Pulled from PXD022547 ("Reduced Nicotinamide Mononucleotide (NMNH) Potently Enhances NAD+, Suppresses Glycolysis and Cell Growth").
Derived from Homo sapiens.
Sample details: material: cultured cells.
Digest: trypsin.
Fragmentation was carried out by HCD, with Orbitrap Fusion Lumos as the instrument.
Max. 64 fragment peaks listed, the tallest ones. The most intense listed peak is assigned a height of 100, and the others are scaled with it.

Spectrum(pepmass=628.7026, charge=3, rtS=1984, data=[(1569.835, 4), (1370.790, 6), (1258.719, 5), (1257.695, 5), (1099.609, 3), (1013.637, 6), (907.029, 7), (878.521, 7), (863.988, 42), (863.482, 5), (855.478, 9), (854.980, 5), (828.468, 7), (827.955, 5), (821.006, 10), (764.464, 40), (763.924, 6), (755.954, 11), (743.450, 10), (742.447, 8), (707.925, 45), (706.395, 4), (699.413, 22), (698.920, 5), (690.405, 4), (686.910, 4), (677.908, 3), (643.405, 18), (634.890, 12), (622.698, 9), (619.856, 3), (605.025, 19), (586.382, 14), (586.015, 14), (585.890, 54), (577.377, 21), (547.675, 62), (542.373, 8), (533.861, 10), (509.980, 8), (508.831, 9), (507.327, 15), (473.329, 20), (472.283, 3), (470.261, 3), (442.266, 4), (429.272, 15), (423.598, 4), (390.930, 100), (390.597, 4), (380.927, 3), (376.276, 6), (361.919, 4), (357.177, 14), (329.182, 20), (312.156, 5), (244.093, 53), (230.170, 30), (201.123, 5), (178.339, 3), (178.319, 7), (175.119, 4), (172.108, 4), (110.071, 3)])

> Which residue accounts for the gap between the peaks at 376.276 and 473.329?
The gap equals 97.053 and corresponds to proline (P), which has a residue mass of 97.053.

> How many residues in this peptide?
13 amino acid residues.

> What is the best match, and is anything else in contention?
AGDLLEDSPK[+229.1629]RPK[+229.1629]
How sure: very strong
Lower-ranked matches: none

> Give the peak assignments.
230.170 (tag ion) | 244.093 (b3+) | 329.182 (a4+) | 357.177 (b4+) | 376.276 (y1+) | 442.266 (a5+) | 470.261 (b5+) | 473.329 (y2+) | 533.861 (y5-NH3++) | 542.373 (y5++) | 547.675 (y10+++) | 577.377 (y6-NH3++) | 585.890 (y6++) | 586.015 (y11+++) | 605.025 (y12+++) | 622.698 (precursor-H2O+++) | 634.890 (y7-NH3++) | 643.405 (y7++) | 698.920 (y8-H2O++) | 699.413 (y8-NH3++) | 706.395 (b11++) | 707.925 (y8++) | 755.954 (y9-NH3++) | 764.464 (y9++) | 821.006 (y10++) | 878.521 (y11++) | 907.029 (y12++)